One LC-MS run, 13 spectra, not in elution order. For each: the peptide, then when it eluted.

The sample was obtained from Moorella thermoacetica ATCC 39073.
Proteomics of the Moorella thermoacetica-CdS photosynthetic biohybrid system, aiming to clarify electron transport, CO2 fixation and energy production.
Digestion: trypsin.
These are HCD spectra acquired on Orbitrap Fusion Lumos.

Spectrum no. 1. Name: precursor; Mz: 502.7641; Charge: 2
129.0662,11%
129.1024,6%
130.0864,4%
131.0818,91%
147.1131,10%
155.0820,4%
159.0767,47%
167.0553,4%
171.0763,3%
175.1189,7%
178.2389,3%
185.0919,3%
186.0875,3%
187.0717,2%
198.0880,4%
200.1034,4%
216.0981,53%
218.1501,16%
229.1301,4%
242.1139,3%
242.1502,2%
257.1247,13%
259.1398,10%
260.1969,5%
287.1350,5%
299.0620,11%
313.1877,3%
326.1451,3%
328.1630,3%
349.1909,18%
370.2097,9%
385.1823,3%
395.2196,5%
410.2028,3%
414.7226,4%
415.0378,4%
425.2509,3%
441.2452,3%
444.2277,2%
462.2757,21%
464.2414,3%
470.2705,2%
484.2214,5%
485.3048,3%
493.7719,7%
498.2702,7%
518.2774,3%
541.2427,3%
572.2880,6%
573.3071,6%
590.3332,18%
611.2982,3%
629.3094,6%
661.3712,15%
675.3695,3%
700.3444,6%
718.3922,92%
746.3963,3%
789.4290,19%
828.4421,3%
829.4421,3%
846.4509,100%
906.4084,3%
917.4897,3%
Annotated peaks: 147.11 = y1 +K, 218.15 = y2 +A, 349.19 = y3 +M, 462.28 = y4 +L, 590.33 = y5 +Q, 661.37 = y6 +A, 718.39 = y7 +G, 789.43 = y8 +A, 395.22 = y8++, 846.45 = y9 +G, 917.49 = y10 +A, 159.08 = b2 +SA, 216.10 = b3 +G, 287.14 = b4 +A, 129.10 = y1-H2O, 130.09 = y1-NH3, 573.31 = y5-NH3, 198.09 = b3-H2O, 326.15 = b5-H2O, 131.08 = a2, 259.14 = a4, 129.07 = int AG, 186.09 = int GAG, 200.10 = int AQ, 242.15 = int QL, 257.12 = int GAQ, 313.19 = int AQL, 328.16 = int AGAQ, 370.21 = int GAQL, 444.23 = int AQLM
Best candidate: SAGAGAQLMAK - high
Elution time: 19.8 minutes

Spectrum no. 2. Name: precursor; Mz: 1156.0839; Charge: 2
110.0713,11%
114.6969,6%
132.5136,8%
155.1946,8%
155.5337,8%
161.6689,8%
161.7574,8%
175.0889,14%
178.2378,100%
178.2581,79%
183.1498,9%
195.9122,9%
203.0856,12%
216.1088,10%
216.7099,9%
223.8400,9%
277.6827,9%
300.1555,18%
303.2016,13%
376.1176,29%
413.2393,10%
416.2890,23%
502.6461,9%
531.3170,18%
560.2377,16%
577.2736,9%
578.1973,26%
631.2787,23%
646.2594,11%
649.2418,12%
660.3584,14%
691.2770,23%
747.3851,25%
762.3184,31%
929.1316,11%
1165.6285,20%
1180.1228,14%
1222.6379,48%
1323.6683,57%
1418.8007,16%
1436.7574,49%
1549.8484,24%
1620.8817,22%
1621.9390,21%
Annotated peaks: 303.20 = y3 +GVK, 416.29 = y4 +L, 531.32 = y5 +D, 660.36 = y6 +E, 747.39 = y7 +S, 1165.63 = y11, 1222.64 = y12 +G, 1323.67 = y13 +T, 1436.76 = y14 +L, 1549.85 = y15 +I, 1620.88 = y16 +A, 203.09 = b2 +AM, 578.20 = b5 +MED, 691.28 = b6 +I, 762.32 = b7 +A, 175.09 = a2, 300.16 = int DIA, 376.12 = int MED, 413.24 = int DIAI
Best candidate: AMMEDIAILTGGTFLSEDLGVK - high
Elution time: 111.9 minutes

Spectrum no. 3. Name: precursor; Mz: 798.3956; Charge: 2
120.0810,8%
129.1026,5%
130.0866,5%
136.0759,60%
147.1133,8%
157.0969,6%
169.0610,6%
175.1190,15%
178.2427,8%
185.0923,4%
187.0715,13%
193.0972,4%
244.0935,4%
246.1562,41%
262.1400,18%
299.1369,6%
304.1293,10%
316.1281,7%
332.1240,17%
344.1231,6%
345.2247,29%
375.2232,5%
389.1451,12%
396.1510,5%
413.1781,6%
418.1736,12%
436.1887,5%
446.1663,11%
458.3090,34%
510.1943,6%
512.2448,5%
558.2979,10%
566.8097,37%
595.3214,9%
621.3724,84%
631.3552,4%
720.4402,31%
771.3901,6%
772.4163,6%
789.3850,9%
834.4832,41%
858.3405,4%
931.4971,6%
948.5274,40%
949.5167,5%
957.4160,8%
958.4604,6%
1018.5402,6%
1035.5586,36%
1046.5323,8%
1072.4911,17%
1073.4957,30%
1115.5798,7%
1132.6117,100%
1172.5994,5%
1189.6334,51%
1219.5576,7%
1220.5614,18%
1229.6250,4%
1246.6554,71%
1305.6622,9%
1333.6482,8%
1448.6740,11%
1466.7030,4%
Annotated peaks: 175.12 = y1 +R, 246.16 = y2 +A, 345.22 = y3 +V, 458.31 = y4 +L, 621.37 = y5 +Y, 720.44 = y6 +V, 834.48 = y7 +N, 948.53 = y8 +N, 1035.56 = y9 +S, 1132.61 = y10 +P, 566.81 = y10++, 1189.63 = y11 +G, 595.32 = y11++, 1246.66 = y12 +G, 187.07 = b2 +EG, 931.50 = y8-NH3, 1018.54 = y9-NH3, 1115.58 = y10-NH3, 558.30 = y10-NH3++, 1172.60 = y11-NH3, 1229.63 = y12-NH3, 169.06 = b2-H2O, 332.12 = b3-H2O, 389.15 = b4-H2O, 446.17 = b5-H2O, 858.34 = b9-H2O, 957.42 = b10-H2O, 789.39 = precursor-H2O++, 157.10 = int PS-CO, 185.09 = int PS, 299.14 = int PSN, 316.13 = int SNN, 413.18 = int PSNN, 512.24 = int PSNNV, 136.08 = imm. Y
Best candidate: EGYGGPSNNVYLVAR - high
Elution time: 56.1 minutes

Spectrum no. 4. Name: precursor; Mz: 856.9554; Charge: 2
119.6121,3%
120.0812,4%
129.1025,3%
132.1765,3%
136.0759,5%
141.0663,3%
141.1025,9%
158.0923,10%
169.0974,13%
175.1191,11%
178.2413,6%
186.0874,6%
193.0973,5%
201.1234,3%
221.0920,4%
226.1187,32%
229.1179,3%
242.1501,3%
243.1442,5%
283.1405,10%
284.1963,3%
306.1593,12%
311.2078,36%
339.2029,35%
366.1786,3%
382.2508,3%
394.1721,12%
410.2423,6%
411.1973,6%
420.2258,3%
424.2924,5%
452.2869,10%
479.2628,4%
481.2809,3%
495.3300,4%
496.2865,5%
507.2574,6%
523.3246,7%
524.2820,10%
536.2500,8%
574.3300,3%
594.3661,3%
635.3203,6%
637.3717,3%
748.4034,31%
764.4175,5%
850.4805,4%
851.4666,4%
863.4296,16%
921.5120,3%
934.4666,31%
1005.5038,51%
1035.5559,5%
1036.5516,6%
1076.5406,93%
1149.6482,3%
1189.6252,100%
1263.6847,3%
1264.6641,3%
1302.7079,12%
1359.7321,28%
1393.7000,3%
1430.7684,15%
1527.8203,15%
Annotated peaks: 175.12 = y1 +R, 306.16 = y2 +M, 536.25 = y4 +TE, 635.32 = y5 +V, 748.40 = y6 +L, 863.43 = y7 +D, 934.47 = y8 +A, 1005.50 = y9 +A, 1076.54 = y10 +A, 1189.63 = y11 +I, 1302.71 = y12 +I, 1359.73 = y13 +G, 1430.77 = y14 +A, 1527.82 = y15 +P, 764.42 = y15++, 186.09 = b2 +NA, 283.14 = b3 +P, 411.20 = b5 +AG, 524.28 = b6 +I, 637.37 = b7 +I, 850.48 = b10 +AAA, 394.17 = b5-NH3, 507.26 = b6-NH3, 158.09 = a2, 496.29 = a6, 141.10 = int AP-CO, 169.10 = int AP, 201.12 = int VT, 226.12 = int PAG, 229.12 = int DL, 242.15 = int AGI, 284.20 = int GII, 339.20 = int PAGI, 452.29 = int PAGII, 523.32 = int PAGIIA
Best candidate: NAPAGIIAAADLVTEMR - high
Elution time: 104.9 minutes

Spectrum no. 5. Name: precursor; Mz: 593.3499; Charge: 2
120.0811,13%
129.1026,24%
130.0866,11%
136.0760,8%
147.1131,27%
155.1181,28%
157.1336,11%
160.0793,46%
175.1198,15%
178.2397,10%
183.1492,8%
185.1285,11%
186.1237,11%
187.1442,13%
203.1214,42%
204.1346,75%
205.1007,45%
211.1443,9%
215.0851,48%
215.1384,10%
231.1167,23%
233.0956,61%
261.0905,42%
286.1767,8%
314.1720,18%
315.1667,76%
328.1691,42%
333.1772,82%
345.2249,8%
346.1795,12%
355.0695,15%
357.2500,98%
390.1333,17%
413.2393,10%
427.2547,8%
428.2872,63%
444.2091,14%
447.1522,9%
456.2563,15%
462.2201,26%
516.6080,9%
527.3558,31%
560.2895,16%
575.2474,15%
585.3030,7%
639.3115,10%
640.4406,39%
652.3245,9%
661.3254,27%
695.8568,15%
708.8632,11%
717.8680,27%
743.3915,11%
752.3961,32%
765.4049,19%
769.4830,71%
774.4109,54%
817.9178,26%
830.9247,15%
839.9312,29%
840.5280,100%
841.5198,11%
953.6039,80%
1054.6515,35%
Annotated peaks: 147.11 = y1 +K, 357.25 = y3 +PL, 428.29 = y4 +A, 527.36 = y5 +V, 640.44 = y6 +L, 769.48 = y7 +E, 840.53 = y8 +A, 953.60 = y9 +L, 1054.65 = y10 +T, 233.10 = b2 +MT, 346.18 = b3 +L, 129.10 = y1-H2O, 130.09 = y1-NH3, 215.09 = b2-H2O, 328.17 = b3-H2O, 205.10 = a2, 157.13 = int LA-CO, 183.15 = int PL-CO, 185.13 = int LA, 187.14 = int TL-CO, 211.14 = int PL, 215.14 = int TL, 286.18 = int TLA, 314.17 = int LAE, 413.24 = int AELV, 427.25 = int LAEL
Best candidate: MTLAELVAPLK - high
Elution time: 98.7 minutes

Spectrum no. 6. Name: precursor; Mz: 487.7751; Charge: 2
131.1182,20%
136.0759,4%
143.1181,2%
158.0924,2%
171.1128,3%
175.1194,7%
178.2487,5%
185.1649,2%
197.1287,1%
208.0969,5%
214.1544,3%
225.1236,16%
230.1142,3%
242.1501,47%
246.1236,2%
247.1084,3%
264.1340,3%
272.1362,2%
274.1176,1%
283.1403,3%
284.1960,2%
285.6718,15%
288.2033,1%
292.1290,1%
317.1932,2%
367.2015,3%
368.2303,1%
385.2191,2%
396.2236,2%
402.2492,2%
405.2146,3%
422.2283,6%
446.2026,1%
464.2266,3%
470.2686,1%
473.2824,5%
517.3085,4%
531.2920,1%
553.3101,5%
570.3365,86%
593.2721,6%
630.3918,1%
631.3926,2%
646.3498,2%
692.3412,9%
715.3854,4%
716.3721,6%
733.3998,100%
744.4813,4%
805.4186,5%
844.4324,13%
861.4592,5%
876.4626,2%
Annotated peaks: 175.12 = y1 +R, 288.20 = y2 +I, 402.25 = y3 +N, 473.28 = y4 +A, 570.34 = y5 +P, 285.67 = y5++, 733.40 = y6 +Y, 367.20 = y6++, 861.46 = y7 +Q, 242.15 = b2 +LQ, 405.21 = b3 +Y, 158.09 = y1-NH3, 385.22 = y3-NH3, 553.31 = y5-NH3, 716.37 = y6-NH3, 844.43 = y7-NH3, 225.12 = b2-NH3, 214.15 = a2, 264.13 = int QY-CO, 283.14 = int PAN, 292.13 = int QY, 396.22 = int PANI, 446.20 = int YPAN, 136.08 = imm. Y
Best candidate: LQYPANIR - high
Probably mixed in: VAIVETMGR [z=2] - 171.11 = b2, 284.20 = b3, 464.23 = y4, 593.27 = y5, 692.34 = y6, 876.46 = y8
Elution time: 35.7 minutes

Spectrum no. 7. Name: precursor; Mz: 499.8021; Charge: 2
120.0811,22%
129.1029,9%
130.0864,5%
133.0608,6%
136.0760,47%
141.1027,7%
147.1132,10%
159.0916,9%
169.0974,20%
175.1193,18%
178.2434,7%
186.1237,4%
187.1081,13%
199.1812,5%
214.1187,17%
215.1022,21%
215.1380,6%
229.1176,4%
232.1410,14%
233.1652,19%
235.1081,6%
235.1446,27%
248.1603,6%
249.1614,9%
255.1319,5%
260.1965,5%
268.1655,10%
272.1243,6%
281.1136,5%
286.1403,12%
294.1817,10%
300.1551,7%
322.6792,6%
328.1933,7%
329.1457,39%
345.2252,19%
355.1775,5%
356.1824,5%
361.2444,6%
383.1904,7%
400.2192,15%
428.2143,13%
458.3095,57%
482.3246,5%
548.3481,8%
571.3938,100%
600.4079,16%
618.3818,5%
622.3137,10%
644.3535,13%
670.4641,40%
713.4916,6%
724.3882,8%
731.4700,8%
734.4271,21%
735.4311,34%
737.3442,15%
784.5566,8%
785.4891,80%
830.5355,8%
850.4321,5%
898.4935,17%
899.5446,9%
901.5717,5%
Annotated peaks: 175.12 = y1 +R, 232.14 = y2 +G, 345.23 = y3 +I, 458.31 = y4 +I, 571.39 = y5 +I, 670.46 = y6 +V, 785.49 = y7 +D, 214.12 = b3 +GGV, 329.15 = b4 +D, 428.21 = b5 +V, 186.12 = a3, 400.22 = a5, 187.11 = int VD-CO, 215.10 = int VD, 272.12 = int GVD
Best candidate: GGVDVIIIGR - high
Elution time: 61.9 minutes

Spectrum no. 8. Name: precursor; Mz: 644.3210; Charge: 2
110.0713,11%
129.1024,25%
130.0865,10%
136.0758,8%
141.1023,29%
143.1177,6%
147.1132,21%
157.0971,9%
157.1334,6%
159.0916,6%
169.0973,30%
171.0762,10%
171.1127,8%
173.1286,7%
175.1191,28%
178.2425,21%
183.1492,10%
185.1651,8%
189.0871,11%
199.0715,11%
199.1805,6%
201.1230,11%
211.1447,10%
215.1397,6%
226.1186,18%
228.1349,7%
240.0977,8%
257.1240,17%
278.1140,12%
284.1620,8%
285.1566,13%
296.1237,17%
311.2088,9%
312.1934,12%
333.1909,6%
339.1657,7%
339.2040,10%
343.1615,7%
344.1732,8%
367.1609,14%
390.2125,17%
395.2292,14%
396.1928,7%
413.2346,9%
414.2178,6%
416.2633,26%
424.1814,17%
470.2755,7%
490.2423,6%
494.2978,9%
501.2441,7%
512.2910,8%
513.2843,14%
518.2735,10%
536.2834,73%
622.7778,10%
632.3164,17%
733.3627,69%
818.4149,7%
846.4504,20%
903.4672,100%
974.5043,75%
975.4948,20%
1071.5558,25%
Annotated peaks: 147.11 = y1 +K, 333.19 = y2 +W, 390.21 = y3 +G, 518.27 = y4 +Q, 632.32 = y5 +N, 733.36 = y6 +T, 846.45 = y7 +L, 903.47 = y8 +G, 974.50 = y9 +A, 1071.56 = y10 +P, 536.28 = y10++, 129.10 = y1-H2O, 130.09 = y1-NH3, 501.24 = y4-NH3, 199.07 = b2-H2O, 296.12 = b3-H2O, 367.16 = b4-H2O, 424.18 = b5-H2O, 189.09 = a2, 141.10 = int PA-CO, 143.12 = int GL-CO, 169.10 = int PA, 171.11 = int GL, 215.14 = int LT, 226.12 = int PAG, 339.20 = int PAGL, 159.09 = imm. W
Best candidate: ESPAGLTNQGWK - high
Elution time: 41.5 minutes

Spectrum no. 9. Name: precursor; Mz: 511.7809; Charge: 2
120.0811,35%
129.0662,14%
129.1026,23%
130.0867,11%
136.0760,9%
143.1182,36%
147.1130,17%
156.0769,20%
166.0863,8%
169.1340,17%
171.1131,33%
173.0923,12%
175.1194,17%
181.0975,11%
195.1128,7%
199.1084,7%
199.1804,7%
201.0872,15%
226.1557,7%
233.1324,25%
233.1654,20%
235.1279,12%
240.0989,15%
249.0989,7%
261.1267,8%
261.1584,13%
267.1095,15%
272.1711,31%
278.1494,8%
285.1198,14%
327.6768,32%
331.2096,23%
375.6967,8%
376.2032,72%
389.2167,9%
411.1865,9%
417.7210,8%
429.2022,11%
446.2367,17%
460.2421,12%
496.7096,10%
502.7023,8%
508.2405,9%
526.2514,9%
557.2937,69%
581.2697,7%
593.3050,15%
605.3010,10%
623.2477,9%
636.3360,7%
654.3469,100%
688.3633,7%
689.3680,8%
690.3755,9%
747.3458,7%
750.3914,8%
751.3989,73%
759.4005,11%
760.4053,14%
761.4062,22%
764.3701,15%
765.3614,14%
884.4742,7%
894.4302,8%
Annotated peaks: 147.11 = y1 +K, 460.24 = y4 +PTD, 557.29 = y5 +P, 654.35 = y6 +P, 327.68 = y6++, 751.40 = y7 +P, 376.20 = y7++, 171.11 = b2 +GL, 129.10 = y1-H2O, 130.09 = y1-NH3, 636.34 = y6-H2O, 417.72 = y8-H2O++, 143.12 = a2, 181.10 = int TP-H2O, 195.11 = int PP, 199.11 = int TP, 389.22 = int PPPP, 411.19 = int PPTD, 508.24 = int PPPTD
Best candidate: GLTPPPPTDK - high
Elution time: 21.9 minutes

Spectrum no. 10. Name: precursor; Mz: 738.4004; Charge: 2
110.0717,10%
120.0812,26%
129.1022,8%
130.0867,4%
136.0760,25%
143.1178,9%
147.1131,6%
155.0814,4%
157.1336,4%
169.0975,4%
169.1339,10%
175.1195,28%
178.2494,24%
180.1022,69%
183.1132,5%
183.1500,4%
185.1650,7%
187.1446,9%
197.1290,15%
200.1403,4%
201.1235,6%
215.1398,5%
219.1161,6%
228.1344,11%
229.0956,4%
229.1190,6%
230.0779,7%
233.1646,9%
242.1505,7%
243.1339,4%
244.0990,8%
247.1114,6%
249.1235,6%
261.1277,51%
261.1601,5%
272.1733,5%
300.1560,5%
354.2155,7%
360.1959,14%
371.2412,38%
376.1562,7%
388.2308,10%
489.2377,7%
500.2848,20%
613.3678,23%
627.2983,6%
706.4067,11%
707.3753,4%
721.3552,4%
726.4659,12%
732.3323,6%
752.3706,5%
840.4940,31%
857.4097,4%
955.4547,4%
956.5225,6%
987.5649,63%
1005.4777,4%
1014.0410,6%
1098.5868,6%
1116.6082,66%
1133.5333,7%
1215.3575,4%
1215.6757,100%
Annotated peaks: 175.12 = y1 +R, 371.24 = y3 +PV, 500.28 = y4 +E, 613.37 = y5 +L, 840.49 = y7 +NL, 987.56 = y8 +F, 1116.61 = y9 +E, 1215.68 = y10 +V, 261.13 = b2 +LM(+15.99), 360.20 = b3 +V, 489.24 = b4 +E, 354.22 = y3-NH3, 197.13 = b2-CH4SO, 706.41 = precursor-CH4SO++, 200.14 = int NL-CO, 201.12 = int VE-CO, 215.14 = int LE-CO, 219.12 = int M(+15.99)V-CO, 228.13 = int NL, 229.12 = int VE, 243.13 = int LE, 247.11 = int M(+15.99)V, 376.16 = int M(+15.99)VE, 120.08 = imm. F
Best candidate: LM(+15.99)VEFNLLEPVR - high
Elution time: 97.7 minutes

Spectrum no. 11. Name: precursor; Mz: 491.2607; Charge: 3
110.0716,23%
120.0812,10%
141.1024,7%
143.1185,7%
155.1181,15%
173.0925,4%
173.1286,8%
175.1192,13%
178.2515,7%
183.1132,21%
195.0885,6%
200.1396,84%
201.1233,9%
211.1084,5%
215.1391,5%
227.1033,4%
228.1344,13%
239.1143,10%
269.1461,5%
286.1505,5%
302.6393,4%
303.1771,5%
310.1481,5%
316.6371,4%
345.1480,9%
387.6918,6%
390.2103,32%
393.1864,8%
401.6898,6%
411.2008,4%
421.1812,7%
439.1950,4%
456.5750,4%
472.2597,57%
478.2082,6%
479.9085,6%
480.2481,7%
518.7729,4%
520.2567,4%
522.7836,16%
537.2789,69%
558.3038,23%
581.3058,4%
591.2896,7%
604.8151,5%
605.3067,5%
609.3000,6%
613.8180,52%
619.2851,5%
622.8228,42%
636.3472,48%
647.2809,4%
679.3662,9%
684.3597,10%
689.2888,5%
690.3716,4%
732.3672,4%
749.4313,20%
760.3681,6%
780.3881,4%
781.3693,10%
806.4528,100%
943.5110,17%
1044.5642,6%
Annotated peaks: 175.12 = y1 +R, 303.18 = y2 +Q, 390.21 = y3 +S, 537.28 = y4 +F, 269.15 = y4++, 636.35 = y5 +V, 749.43 = y6 +L, 806.45 = y7 +G, 943.51 = y8 +H, 472.26 = y8++, 1044.56 = y9 +T, 522.78 = y9++, 558.30 = y10++ +A, 622.82 = y11++ +E, 679.37 = y12++ +L, 228.13 = b2 +NL, 286.15 = y2-NH3, 520.26 = y4-NH3, 613.82 = y11-H2O++, 211.11 = b2-NH3, 200.14 = a2, 173.09 = int AT, 195.09 = int HG, 239.11 = int TH, 439.20 = int EATH, 110.07 = imm. H, 120.08 = imm. F
Best candidate: NLEATHGLVFSQR - high
Elution time: 43.0 minutes

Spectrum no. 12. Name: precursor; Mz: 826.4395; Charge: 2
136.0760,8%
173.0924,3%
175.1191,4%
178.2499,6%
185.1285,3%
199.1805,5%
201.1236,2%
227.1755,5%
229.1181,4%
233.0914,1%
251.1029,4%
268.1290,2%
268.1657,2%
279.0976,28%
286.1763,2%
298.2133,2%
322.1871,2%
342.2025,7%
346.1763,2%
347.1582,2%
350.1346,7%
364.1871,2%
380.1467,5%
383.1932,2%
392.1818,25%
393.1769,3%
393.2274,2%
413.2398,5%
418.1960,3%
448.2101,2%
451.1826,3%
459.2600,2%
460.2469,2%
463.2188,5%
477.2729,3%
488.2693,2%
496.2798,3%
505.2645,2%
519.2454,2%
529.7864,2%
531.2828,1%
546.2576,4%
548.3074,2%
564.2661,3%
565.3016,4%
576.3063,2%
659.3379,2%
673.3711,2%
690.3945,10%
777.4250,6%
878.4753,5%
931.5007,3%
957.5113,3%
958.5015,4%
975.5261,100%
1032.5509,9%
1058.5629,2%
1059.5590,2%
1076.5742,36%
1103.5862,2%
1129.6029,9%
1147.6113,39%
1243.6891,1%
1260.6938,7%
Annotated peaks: 175.12 = y1 +R, 322.19 = y2 +F, 393.23 = y3 +A, 690.39 = y6 +PTV, 777.43 = y7 +S, 878.48 = y8 +T, 975.53 = y9 +P, 488.27 = y9++, 1076.57 = y10 +T, 1147.61 = y11 +A, 1260.69 = y12 +L, 279.10 = b2 +YD, 392.18 = b3 +L, 505.26 = b4 +L, 576.31 = b5 +A, 673.37 = y6-NH3, 957.51 = y9-H2O, 958.50 = y9-NH3, 1058.56 = y10-H2O, 529.79 = y10-H2O++, 1129.60 = y11-H2O, 565.30 = y11-H2O++, 659.34 = b6-H2O, 251.10 = a2, 364.19 = a3, 477.27 = a4, 548.31 = a5, 173.09 = int AT, 185.13 = int LA, 199.18 = int LL-CO, 201.12 = int TV, 227.18 = int LL, 229.12 = int DL, 268.17 = int LAT-H2O, 286.18 = int LAT, 298.21 = int LLA, 342.20 = int DLL, 383.19 = int PTSP, 413.24 = int DLLA, 136.08 = imm. Y, 1059.56 = y10-H2O M+1
Best candidate: YDLLATPTSPTVAFR - high
Elution time: 86.0 minutes

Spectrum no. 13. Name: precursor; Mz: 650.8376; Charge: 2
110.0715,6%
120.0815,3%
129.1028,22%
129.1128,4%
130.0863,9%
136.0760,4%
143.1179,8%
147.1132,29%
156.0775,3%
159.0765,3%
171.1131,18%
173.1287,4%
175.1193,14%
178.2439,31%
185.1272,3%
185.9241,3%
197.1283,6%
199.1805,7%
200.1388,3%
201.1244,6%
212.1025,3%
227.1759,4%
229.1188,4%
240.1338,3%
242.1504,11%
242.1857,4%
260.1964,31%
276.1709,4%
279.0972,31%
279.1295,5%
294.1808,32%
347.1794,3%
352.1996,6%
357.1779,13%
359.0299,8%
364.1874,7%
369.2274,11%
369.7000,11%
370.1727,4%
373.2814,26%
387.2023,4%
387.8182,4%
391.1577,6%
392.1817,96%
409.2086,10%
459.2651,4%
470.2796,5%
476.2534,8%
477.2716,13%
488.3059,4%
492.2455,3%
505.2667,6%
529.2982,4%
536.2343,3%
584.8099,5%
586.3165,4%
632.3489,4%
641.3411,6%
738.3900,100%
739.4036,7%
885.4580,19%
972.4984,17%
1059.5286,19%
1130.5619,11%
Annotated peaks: 175.12 = y1 +R, 369.23 = y3 +PP, 641.34 = y6 +GSQ, 738.39 = y7 +P, 369.70 = y7++, 885.46 = y8 +F, 972.50 = y9 +S, 1059.53 = y10 +S, 1130.56 = y11 +A, 171.11 = b2 +VA, 242.15 = b3 +A, 352.20 = y3-NH3, 143.12 = a2, 370.17 = int PGSQ, 120.08 = imm. F, 129.11 = imm. R
Best candidate: VAASSFPGSQPPR - high
Elution time: 30.6 minutes